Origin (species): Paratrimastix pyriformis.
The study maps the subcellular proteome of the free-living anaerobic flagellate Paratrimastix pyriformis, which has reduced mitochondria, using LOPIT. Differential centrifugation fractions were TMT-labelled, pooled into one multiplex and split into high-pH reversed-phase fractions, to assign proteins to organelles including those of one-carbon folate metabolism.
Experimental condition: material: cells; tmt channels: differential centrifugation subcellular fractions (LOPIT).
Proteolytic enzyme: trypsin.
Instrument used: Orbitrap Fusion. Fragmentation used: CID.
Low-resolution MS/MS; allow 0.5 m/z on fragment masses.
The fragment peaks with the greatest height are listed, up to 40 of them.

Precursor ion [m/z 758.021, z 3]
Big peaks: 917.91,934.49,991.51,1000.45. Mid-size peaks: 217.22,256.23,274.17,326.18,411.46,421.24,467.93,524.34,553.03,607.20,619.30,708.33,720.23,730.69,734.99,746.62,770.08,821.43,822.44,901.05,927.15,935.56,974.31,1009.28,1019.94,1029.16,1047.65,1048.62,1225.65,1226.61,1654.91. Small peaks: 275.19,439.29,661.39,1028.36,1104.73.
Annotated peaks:
y2 +PT: 217.22
y3 +G: 274.17
y4 +F: 421.24
y6 +PT: 619.30
y11: 1225.65
b4: 708.33
b5 +I: 821.43
b5^2: 411.46
b6 +I: 934.49
b6^2: 467.93
b7 +L: 1047.65
b7^2: 524.34
b8 +G: 1104.73
b8^2: 553.03
b11^2 +C[+57.0215]NC[+57.0215]: 770.08
b15^2: 1000.45
b16^2 +G: 1028.36
y3-18: 256.23
b14-18^2: 917.91
b5 iso1: 822.44
b6 iso1: 935.56
b7 iso1: 1048.62
y11 iso1: 1226.61
Proposed sequence: [+229.1629]-DAYEIILGC[+57.0215]NC[+57.0215]DPTFGPT
ID confidence: 0.99
Other possibilities: none
Modifications: a TMT 6/10/11-plex tag on the N-terminus, carbamidomethylation on C9 and carbamidomethylation on C11; Chemical formula: C96[13C]4H151N22[15N]O33S2; Monoisotopic mass: 2271.0391 Da; Share of listed intensity explained: 61%; Bonds covered: 10 of 17; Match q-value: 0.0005; From protein: Acetyl-CoA synthetase (PAPYR_1269, A0ABQ8UX06); Protein positions: 726-743